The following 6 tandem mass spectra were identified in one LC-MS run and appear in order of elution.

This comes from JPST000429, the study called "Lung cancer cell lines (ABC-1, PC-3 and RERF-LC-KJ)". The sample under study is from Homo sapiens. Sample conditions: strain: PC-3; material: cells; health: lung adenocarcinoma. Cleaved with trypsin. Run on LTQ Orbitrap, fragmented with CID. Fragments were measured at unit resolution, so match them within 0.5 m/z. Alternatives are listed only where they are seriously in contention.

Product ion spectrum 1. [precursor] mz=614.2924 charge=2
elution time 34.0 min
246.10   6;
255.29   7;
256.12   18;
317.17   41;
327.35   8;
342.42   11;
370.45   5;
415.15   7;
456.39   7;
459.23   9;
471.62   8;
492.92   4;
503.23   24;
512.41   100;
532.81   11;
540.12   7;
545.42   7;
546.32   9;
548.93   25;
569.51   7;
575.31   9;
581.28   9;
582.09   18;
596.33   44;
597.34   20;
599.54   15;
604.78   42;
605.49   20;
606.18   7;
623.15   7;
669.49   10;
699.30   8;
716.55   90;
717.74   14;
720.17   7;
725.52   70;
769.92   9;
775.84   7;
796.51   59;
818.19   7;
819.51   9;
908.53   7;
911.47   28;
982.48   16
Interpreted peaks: b2 = 246.10, b3 = 317.17, y9^2+ = 456.39, b5 = 503.23, y5 = 512.41, b11^2+ = 548.93, parent-H2O^2+ = 605.49, b7-NH3 = 699.30, b7 = 716.55, b7 iso1 = 717.74, y7 = 725.52, y8 = 796.51, y9 = 911.47, y10 = 982.48
Candidate: C[+71.0371]AADAGRPPGEL (0.90)
Precursor neutral mass: 1226.570 Da

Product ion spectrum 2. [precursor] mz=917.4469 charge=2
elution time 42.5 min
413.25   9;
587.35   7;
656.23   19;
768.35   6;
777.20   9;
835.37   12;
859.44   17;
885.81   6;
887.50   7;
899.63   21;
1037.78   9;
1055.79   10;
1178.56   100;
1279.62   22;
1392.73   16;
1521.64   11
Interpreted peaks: b6 = 656.23, b10 = 1055.79, y11 = 1178.56, y12 = 1279.62, y13 = 1392.73, y14 = 1521.64
Candidate: SPQELTPSSQSEGVM(ox)LK (0.90)
Precursor neutral mass: 1832.879 Da

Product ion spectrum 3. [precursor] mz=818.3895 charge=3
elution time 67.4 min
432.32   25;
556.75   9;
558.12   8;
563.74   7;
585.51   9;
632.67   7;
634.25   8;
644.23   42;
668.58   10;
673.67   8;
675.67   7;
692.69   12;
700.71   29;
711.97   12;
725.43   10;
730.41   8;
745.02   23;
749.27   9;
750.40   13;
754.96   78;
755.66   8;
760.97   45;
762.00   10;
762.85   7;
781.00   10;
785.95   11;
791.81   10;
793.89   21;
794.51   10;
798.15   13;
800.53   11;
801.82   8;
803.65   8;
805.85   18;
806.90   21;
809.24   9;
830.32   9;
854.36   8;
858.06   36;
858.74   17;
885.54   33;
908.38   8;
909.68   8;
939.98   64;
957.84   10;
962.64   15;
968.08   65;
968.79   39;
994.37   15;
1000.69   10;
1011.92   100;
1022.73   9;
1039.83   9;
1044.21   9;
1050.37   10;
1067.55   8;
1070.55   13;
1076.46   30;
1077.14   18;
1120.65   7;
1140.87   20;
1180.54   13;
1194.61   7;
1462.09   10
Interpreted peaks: b3 = 432.32, b5-H2O = 558.12, y10^2+ = 644.23, y11^2+ = 700.71, b12-H2O^2+ or y18-H2O^3+ = 711.97, y12^2+ = 750.40, y19^3+ = 760.97, y13^2+ = 793.89, y14^2+ = 858.06, y7 = 885.54, y15^2+ = 939.98, y16^2+ = 968.08, y17^2+ = 1011.92, y18^2+ = 1076.46, y19^2+ = 1140.87
Candidate: [+42.0106]-MEESGYESVLC[+71.0371]VKPDVHVYR (0.90)
Precursor neutral mass: 2452.147 Da

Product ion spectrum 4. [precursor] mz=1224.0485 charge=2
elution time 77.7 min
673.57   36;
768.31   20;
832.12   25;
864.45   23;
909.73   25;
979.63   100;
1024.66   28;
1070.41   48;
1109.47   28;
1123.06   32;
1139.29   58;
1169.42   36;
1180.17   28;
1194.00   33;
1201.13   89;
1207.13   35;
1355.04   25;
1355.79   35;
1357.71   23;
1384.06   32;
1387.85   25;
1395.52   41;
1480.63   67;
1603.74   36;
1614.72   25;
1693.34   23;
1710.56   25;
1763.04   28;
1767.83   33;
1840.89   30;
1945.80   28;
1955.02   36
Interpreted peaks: b7-H2O = 864.45, y9 = 979.63, b9 = 1024.66, b10 = 1139.29, b12 = 1355.79, b15 = 1710.56, y17 = 1840.89, y18 = 1955.02
Candidate: DEFTNTC[+71.0371]AADSEIELAYADVAK (0.90)
Precursor neutral mass: 2446.082 Da

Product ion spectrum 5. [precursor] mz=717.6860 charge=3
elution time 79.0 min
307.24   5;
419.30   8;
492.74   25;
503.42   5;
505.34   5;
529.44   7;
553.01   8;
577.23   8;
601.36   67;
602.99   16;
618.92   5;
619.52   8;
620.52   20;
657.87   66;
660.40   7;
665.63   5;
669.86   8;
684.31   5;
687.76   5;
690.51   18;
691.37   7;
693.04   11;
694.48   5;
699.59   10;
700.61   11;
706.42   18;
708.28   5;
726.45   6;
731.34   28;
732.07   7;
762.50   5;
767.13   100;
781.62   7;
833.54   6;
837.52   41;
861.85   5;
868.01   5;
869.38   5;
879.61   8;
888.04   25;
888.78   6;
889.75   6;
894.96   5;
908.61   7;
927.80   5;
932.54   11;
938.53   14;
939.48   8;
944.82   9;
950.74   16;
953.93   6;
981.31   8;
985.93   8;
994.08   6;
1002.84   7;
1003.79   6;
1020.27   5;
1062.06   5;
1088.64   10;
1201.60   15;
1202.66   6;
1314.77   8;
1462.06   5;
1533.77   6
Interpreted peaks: y7^2+ = 419.30, y4 = 505.34, b10^2+ = 601.36, y5 = 619.52, b11^2+ = 657.87, y6 = 690.51, y6 iso1 = 691.37, y11^2+ = 693.04, b12^2+ = 731.34, b13^2+ = 767.13, y7 = 837.52, b15^2+ = 888.04, y8-H2O = 932.54, b16^2+ = 938.53, y8 = 950.74, b17-H2O^2+ = 994.08, b9 = 1088.64, b10 = 1201.60, b10 iso1 = 1202.66, b11 = 1314.77
Candidate: VPEDPTQC[+71.0371]FLLFANQTEK (0.90)
Precursor neutral mass: 2150.036 Da

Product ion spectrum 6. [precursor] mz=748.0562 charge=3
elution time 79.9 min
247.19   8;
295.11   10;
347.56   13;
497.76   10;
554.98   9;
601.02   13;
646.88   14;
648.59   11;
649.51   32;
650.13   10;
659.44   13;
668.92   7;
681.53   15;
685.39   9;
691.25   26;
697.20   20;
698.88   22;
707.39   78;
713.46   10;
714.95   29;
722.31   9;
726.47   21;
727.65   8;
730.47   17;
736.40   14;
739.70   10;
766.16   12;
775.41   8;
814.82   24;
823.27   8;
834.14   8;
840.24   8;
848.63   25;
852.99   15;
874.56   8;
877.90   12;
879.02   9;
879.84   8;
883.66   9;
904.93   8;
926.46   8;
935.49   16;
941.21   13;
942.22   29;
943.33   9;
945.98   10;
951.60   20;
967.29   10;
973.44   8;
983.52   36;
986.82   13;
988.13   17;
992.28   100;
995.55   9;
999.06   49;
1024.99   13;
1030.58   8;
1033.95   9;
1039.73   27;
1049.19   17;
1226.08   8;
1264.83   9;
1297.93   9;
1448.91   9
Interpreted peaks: b12^2+ = 649.51, b7-H2O = 691.25, y6 = 713.46, b13^2+ = 714.95, b15^2+ = 814.82, b17-H2O^2+ = 926.46, b17^2+ = 935.49, b9 = 951.60, b18^2+ = 992.28, b19-H2O^2+ = 1039.73
Candidate: ALHQGDSLEC[+71.0371]TAMTVQILLK (0.90)
Precursor neutral mass: 2241.147 Da